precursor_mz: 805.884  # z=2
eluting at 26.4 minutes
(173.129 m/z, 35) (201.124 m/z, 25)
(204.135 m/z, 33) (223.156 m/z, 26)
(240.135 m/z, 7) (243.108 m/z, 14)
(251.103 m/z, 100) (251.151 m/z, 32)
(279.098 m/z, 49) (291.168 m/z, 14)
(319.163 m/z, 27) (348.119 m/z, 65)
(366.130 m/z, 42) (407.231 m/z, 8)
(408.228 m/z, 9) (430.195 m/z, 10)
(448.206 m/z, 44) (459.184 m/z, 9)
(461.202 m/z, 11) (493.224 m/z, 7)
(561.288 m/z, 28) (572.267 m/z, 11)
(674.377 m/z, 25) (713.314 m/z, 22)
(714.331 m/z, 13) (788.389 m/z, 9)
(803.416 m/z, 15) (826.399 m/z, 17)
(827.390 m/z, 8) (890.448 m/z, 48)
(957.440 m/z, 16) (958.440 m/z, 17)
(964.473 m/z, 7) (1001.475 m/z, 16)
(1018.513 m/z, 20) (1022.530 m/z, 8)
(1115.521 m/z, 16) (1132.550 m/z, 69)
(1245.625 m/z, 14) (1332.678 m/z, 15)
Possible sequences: {"DYSINQSELIEDGK": 0.99}
Mods: none
Chemical formula: C68H107N17O28
Monoisotopic mass: 1609.7471 Da
Matched intensity: 76%
Measured neutral mass: 1609.753 Da
Identified fragments: int. SI-CO (173.13), int. SI (201.12), y2 (204.14), int. NQ (243.11), a2 (251.10), b2 (279.10), y3 (319.16), b3-H2O (348.12), b3 (366.13), y4-H2O (430.20), y4 (448.21), int. NQSE (459.18), b4-H2O (461.20), y5 (561.29), y6 (674.38), y7 (803.42), y8 (890.45), y9-NH3 (1001.48), y9 (1018.51), y10-NH3 (1115.52), y10 (1132.55), y11 (1245.63), y12 (1332.68)

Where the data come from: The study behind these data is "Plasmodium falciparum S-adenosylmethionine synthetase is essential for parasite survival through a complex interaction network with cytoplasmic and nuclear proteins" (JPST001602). Experimental condition: organism: Plasmodium falciparum; strain: NF54; extract: streptavidin pull-down of biotinylated proteins; method: nanoLC-MS/MS Orbitrap Exploris 480 DDA positive mode. Enzyme: trypsin. Fragment ions were generated by HCD.